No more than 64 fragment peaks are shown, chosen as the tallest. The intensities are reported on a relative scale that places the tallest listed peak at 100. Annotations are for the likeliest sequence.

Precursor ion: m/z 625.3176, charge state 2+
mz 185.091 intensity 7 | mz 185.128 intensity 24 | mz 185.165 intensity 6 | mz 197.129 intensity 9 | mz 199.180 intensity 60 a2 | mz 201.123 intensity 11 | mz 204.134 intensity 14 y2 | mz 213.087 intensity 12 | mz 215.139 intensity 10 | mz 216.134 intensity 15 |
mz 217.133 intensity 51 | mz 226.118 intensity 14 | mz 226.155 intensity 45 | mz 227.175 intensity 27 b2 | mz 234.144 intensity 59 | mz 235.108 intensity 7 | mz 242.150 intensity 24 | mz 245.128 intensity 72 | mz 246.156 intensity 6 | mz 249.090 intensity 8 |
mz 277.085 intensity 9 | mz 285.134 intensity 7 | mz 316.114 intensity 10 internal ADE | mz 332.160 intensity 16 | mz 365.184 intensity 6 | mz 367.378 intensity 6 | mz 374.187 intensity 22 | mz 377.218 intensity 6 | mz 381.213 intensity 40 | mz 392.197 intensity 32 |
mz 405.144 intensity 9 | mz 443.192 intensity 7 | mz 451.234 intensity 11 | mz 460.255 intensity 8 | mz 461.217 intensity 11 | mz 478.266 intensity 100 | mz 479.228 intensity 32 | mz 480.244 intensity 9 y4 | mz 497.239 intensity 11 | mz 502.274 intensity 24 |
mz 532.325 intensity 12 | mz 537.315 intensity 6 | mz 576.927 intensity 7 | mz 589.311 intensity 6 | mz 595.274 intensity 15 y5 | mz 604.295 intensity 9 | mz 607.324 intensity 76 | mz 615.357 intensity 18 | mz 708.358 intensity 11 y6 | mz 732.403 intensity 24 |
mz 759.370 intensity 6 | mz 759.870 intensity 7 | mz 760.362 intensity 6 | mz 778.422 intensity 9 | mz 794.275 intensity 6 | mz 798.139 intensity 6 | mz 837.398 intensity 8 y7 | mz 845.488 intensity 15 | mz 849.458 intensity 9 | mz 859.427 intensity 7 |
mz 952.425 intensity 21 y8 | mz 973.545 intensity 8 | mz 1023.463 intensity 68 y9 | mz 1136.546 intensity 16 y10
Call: ILADEIDFEGK (99%)
Chemical formula: C56H88N12O20 | Calculated mass: 1248.6238 Da | Error: -2.5 ppm | Matched intensity: 21% | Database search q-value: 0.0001 | Precursor neutral mass: 1248.621 Da | Order not shown by the fragments: F8-E9, G10-K11
Another precursor seems to contribute: GYKLENATM[+15.9949]AYLGQAAR/3 at m/z 624.98, with 246.156 y2; 502.274 y5; 615.357 y6; 778.422 y7; 849.458 y8

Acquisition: Sample source (organism): Chlorobaculum tepidum TLS. Conditions of this sample: material: whole cell lysate; time: 40 hours post incubation. Cleaved with trypsin. The peptide ions were fragmented by HCD.